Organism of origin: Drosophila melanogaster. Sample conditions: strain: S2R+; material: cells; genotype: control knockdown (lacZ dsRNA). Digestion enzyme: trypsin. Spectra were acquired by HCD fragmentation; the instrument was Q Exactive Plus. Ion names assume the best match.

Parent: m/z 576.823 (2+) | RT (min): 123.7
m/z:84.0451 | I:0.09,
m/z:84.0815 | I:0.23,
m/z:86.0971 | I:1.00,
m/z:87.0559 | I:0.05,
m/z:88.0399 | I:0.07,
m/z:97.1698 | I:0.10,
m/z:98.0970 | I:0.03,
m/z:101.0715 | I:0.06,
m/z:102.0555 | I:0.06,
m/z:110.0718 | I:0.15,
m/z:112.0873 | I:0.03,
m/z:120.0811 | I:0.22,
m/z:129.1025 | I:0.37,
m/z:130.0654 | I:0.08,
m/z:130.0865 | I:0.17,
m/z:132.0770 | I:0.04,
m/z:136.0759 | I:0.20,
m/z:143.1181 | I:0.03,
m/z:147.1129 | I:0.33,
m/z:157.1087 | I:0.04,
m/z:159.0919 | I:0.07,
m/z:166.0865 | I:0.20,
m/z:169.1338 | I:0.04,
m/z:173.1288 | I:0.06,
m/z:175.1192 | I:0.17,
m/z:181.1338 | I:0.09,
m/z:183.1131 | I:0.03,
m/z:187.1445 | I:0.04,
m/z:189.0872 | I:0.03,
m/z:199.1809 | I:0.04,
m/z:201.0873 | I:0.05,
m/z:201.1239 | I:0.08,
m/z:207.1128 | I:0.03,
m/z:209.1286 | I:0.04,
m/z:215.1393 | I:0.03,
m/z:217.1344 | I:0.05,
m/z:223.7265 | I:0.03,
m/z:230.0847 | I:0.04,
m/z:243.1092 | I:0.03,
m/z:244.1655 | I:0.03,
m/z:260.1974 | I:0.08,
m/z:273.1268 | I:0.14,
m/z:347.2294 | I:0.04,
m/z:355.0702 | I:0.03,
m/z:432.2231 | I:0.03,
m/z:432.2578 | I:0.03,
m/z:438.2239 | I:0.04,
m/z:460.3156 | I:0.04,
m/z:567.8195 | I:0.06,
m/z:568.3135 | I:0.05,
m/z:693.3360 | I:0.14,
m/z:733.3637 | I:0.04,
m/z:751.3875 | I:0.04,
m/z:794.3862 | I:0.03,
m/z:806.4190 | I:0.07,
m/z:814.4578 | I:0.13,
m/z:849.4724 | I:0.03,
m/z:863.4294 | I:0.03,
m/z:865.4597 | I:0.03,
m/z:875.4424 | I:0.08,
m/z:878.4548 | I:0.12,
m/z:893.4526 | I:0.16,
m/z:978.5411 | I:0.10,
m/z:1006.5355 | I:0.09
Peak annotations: 147.1129 is y1 +K; 260.1974 is y2 +I; 347.2294 is y3 +S; 460.3156 is y4 +L; 849.4724 is y7 +PYE; 693.3360 is b5; 806.4190 is b6 +L; 893.4526 is b7 +S; 1006.5355 is b8 +I; 129.1025 is y1-H2O; 130.0865 is y1-NH3; 875.4424 is b7-H2O; 438.2239 is b7-H2O++; 865.4597 is a7; 978.5411 is a8; 567.8195 is precursor-H2O++; 568.3135 is precursor-NH3++; 173.1288 is int. LS-CO; 183.1131 is int. LS-H2O; 201.1239 is int. LS; 84.0451 is imm(E-H2O); 84.0815 is imm(K-NH3); 86.0971 is imm(L/I); 102.0555 is imm(E); 112.0873 is imm(R-NH3); 120.0811 is imm(F); 136.0759 is imm(Y)
Call: RFPYELSIK
Certainty: very high, 99%
Mods: none | Explained intensity: 63% | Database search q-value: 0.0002 | Organism: Drosophila melanogaster